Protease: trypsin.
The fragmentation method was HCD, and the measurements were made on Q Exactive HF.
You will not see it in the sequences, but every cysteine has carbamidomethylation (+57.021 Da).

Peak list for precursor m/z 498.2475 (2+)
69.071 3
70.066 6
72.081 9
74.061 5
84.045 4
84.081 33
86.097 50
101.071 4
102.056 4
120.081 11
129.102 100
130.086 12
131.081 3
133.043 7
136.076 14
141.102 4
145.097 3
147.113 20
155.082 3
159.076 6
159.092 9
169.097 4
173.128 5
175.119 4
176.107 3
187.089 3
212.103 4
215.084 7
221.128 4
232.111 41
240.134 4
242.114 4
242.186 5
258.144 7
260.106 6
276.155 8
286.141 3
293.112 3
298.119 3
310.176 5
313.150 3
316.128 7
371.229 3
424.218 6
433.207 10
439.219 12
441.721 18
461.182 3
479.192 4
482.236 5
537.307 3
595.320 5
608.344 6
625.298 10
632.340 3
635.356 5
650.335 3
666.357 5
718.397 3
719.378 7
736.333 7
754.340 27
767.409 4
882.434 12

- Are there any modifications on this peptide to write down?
  No, nothing to report.

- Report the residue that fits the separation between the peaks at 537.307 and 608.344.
  Measured gap 71.037 versus residue mass 71.037: a match to alanine (A).

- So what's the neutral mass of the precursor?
  M = (m/z − 1.00728) × 2 = 994.480 Da.

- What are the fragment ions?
  72.081  immonium V
84.045  immonium Q-17
84.081  immonium K-17
86.097  immonium L/I
101.071  immonium Q
129.102  y1-18
130.086  y1-17
133.043  a1
136.076  immonium Y
147.113  y1
232.111  a2
260.106  b2
310.176  y2
424.218  y3
537.307  y4
608.344  y5
719.378  y6-17

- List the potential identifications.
  CVQALNYK (prob. 0.90)
Probably co-isolated: IKEWYEK, 2+, precursor 498.26. Ions: b2 242.186, y2 276.155, b3 371.229, y3 439.219, y4 625.298, y5 754.340, y6 882.434